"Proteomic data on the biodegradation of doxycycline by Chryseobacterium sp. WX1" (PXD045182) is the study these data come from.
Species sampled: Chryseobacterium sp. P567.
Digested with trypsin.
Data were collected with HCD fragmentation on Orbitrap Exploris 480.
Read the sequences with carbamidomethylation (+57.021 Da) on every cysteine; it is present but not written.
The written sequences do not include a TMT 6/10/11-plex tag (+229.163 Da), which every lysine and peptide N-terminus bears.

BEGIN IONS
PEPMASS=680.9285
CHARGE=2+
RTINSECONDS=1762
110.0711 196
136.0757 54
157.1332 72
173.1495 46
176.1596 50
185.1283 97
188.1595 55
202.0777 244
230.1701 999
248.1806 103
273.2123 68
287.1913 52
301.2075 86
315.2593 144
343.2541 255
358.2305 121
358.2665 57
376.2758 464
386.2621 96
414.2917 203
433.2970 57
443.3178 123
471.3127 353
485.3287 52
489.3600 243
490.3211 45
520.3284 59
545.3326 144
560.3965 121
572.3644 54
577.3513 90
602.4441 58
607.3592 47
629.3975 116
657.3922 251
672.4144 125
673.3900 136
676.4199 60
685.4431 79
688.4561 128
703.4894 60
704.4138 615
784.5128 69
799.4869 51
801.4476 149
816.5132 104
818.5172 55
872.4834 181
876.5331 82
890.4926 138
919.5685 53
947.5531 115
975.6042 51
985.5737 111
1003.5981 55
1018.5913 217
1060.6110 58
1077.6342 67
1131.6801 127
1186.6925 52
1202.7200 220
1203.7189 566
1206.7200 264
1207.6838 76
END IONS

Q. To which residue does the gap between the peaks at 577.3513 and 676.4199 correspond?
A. The interval measures 99.0686 and matches valine (V), residue mass 99.0684.

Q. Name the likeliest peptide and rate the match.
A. GVVSLVSNK - 99%

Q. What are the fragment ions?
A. 230.1701 -> whole tag | 376.2758 -> y1 | 672.4144 -> precursor-NH3^2 | 386.2621 -> b2 | 577.3513 -> y3 | 876.5331 -> y6 | 685.4431 -> b5 | 784.5128 -> b6 | 676.4199 -> y4 | 358.2665 -> a2 | 572.3644 -> b4 | 287.1913 -> b1 | 485.3287 -> b3 | 975.6042 -> y7 | 490.3211 -> y2

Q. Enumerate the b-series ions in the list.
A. b1, b2, b3, b4, b5 and b6.

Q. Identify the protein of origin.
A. YceI family protein (EG352_21565, A0AAD0Z3Z6, Chryseobacterium indologenes), residues 146 to 154 (not unique: other genes encoding it, 1).

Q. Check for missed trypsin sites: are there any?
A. Zero missed sites.